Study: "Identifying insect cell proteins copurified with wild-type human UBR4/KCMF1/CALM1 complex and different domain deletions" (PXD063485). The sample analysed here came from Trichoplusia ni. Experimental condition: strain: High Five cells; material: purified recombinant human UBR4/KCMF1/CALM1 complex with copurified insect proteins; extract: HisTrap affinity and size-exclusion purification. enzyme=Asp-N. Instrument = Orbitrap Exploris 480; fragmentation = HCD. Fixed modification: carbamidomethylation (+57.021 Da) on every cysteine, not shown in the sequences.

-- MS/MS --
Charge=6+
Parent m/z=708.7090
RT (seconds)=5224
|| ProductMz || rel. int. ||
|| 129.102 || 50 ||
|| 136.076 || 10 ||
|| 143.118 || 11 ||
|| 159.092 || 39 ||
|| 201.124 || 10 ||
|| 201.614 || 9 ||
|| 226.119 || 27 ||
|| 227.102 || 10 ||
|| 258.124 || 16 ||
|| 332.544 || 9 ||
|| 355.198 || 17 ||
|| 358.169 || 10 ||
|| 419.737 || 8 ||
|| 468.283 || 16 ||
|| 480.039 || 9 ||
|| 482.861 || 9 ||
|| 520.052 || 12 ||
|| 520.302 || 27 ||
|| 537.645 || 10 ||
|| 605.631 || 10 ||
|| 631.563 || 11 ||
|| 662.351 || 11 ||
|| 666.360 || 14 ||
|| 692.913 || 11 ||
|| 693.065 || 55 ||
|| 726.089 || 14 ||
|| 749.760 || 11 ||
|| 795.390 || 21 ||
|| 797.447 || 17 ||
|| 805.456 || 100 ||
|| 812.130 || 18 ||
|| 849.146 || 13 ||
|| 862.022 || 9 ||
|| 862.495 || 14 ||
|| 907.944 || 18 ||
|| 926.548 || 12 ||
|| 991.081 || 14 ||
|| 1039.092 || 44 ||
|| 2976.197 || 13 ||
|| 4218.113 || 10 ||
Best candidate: DKNTEVKVTKDDSEPQWAVPEKLPEIIPRIAREKSNS - tentative
Neutral mass: 4246.210 Da
Peak identities: 159.092 (imm(W)); 201.124 (VT internal); 226.119 (b2-H2O+); 227.102 (b2-NH3+); 258.124 (WA internal); 355.198 (PEK internal); 358.169 (b3+); 468.283 (PEKL internal); 605.631 (b16+++); 693.065 (y18+++); 726.089 (y19+++); 749.760 (y20+++); 795.390 (b14++); 805.456 (y14++); 907.944 (b16++); 1039.092 (y18++)